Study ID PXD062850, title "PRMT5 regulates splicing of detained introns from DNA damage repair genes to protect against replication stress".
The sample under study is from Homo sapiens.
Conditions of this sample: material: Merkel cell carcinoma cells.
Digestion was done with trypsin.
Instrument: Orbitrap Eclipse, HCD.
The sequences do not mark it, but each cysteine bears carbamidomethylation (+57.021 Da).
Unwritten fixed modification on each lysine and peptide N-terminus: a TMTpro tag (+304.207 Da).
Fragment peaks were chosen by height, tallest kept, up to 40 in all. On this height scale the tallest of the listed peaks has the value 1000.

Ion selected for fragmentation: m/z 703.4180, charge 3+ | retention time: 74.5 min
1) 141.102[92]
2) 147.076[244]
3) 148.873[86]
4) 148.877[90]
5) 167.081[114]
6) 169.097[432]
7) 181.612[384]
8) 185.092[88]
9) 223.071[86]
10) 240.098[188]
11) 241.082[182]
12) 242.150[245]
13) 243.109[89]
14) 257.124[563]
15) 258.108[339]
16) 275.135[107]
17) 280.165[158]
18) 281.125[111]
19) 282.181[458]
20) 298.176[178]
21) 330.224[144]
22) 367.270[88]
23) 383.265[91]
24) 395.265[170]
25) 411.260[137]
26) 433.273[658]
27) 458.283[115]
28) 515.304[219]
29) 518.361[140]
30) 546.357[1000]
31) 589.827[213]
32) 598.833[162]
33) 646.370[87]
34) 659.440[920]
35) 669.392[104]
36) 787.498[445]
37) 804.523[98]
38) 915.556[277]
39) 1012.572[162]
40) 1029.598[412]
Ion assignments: y1 +Q = 147.076, y2 +Q = 275.135, y6 = 669.392, b1 +Q = 433.273, b2 +I = 546.357, b3 +I = 659.440, b4 +Q = 787.498, b5 +Q = 915.556, b6 +N = 1029.598, y2-18 = 257.124, y2-17 = 258.108, b6-17 = 1012.572, a2 = 518.361, int PA-28 = 141.102, int PS-18 = 167.081, int PA = 169.097, int PS = 185.092, int IQ = 242.150, int QN = 243.109, int PSL-18 = 280.165, int LPA = 282.181, int PSL = 298.176, int LLPA = 395.265, int PSLL = 411.260
Potential peptides:
1. QIIQQNPSLLPALLQQ (0.99)
Mass error: -0.2 ppm
Matched intensity: 76%
Cleavages seen: 9 of 15
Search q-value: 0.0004
From protein: UV excision repair protein RAD23 homolog B (RAD23B, P54727)
Protein positions: 290-305
Species: Homo sapiens
Cleavage: one end was not made by the enzyme